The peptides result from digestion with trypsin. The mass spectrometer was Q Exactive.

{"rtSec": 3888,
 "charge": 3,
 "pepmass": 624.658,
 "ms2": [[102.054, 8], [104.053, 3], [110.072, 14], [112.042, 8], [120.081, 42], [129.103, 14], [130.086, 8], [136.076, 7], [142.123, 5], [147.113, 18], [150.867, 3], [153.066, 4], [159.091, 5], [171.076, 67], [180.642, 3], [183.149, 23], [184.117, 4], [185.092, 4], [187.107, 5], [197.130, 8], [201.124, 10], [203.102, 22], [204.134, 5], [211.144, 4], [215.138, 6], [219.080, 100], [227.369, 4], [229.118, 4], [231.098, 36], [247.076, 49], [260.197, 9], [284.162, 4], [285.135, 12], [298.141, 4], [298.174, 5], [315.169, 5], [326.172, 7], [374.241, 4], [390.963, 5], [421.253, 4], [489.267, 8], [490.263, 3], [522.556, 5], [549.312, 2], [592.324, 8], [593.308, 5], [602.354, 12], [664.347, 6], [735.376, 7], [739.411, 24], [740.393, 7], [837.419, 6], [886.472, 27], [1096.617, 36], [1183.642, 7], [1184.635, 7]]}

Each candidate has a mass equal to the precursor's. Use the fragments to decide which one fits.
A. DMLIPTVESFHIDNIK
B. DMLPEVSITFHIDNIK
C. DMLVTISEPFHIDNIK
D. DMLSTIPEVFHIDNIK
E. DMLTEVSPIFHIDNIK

The answer is E, DMLTEVSPIFHIDNIK.

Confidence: 0.99
Fragment ions:
147.113 → y1
260.197 → y2
374.241 → y3
489.267 → y4
602.354 → y5
739.411 → y6
886.472 → y7
1096.617 → y9
1183.642 → y10
592.324 → y10^2
247.076 → b2
129.103 → y1-18
130.086 → y1-17
219.080 → a2
183.149 → PI-28 internal
185.092 → SP internal
187.107 → VS internal
197.130 → LT-18 internal
201.124 → EV-28 internal
203.102 → TE-28 internal
211.144 → PI internal
215.138 → LT internal
229.118 → EV internal
231.098 → TE internal
284.162 → VSP internal
285.135 → FH internal
298.174 → SPI internal
102.054 → imm(E)
104.053 → imm(M)
110.072 → imm(H)
120.081 → imm(F)
1184.635 → y10+i